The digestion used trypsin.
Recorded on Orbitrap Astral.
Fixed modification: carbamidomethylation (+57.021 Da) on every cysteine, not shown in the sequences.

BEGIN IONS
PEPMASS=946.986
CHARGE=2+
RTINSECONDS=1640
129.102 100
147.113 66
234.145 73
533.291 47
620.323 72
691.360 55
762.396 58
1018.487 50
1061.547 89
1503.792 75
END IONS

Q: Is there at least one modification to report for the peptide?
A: Affirmative: oxidation on M1.

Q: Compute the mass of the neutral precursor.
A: With 1.00728 as the proton mass, (m/z − 1.00728) × 2 = 1891.957 Da.

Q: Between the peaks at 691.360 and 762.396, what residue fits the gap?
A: The spacing comes out at 71.036. That corresponds to alanine (A), residue mass 71.037.

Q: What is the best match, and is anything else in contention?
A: M(+15.99)NKSELIDAIAASADISK - 99%

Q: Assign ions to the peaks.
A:
  147.11 y(1) +K
  234.15 y(2) +S
  533.29 y(5) +ADI
  620.32 y(6) +S
  691.36 y(7) +A
  762.40 y(8) +A
  1061.55 y(11) +DAI
  1503.79 y(15)
  1018.49 b(9)
  129.10 y(1)-H2O

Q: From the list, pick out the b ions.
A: b9.

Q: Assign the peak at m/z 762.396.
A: m/z 762.396 is identified as y(8), representing the last 8 residues (AASADISK), charge 1+.

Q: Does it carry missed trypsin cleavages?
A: 1 in total, after K3.